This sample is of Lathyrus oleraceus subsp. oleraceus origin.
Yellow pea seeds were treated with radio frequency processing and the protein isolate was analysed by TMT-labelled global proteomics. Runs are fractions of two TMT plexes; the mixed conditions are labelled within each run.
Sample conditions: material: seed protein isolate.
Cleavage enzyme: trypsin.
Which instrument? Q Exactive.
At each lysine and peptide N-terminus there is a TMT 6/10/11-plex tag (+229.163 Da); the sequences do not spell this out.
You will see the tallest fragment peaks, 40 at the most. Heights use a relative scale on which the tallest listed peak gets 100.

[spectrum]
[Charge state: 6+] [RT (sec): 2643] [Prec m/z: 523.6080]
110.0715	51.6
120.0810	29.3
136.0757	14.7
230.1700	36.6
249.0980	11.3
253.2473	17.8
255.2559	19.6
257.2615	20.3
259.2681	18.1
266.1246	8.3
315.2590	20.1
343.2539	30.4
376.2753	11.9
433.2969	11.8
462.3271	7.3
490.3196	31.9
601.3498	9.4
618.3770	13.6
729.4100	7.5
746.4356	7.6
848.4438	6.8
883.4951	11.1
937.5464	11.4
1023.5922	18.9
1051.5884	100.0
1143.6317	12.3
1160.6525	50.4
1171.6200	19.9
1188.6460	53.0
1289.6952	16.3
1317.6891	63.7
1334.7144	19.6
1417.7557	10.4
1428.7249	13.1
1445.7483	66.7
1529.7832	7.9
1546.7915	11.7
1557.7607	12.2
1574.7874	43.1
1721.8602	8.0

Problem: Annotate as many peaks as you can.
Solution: immonium H (110.0715); immonium F (120.0810); immonium Y (136.0757); whole tag (230.1700); internal QH (266.1246); y1 (376.2753); y2 (433.2969); y3 (490.3196); y4-NH3 (601.3498); y4 (618.3770); y5-NH3 (729.4100); y5 (746.4356); y6 (883.4951); b6 (937.5464); a7 (1023.5922); b7 (1051.5884); a8 (1160.6525); b8-NH3 (1171.6200); b8 (1188.6460); a9 (1289.6952); b9 (1317.6891); a10 (1417.7557); b10-NH3 (1428.7249); b10 (1445.7483); a11 (1546.7915); b11-NH3 (1557.7607); b11 (1574.7874); b12 (1721.8602)

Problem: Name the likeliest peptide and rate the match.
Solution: RFYLAGNHEQEFLQYQHQQGGK
Conf.: very high, 99%

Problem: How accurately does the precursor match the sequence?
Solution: theoretical_mz=523.6080; error=0.0 ppm.

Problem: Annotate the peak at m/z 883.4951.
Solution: The ion y6 gives the peak at m/z 883.4951; it corresponds to the last 6 residues (HQQGGK), charge 1+.

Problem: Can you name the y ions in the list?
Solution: y1, y2, y3, y4, y5 and y6.